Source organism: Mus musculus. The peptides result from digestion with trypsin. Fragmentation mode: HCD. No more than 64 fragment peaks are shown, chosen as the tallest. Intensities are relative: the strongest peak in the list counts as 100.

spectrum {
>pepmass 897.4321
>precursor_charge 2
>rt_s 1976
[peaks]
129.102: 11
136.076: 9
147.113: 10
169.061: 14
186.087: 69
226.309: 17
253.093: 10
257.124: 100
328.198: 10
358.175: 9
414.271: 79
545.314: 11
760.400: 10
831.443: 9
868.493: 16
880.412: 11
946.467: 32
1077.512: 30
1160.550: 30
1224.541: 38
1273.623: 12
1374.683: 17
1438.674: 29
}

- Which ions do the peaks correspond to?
  y1-H2O 129.102, y1 147.113, b2-NH3 169.061, b2 186.087, b3 257.124, y4 414.271, y5 545.314, y7 760.400, y8 831.443, y9 946.467, y10 1077.512, y11-CH4SO 1160.550, y11 1224.541, y12-CH4SO 1273.623, y13-CH4SO 1374.683, y13 1438.674

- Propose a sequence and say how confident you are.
  GQAVTLM[Oxidation]MDATNMPAVK (prob. 0.95)

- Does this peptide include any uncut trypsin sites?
  Zero missed sites.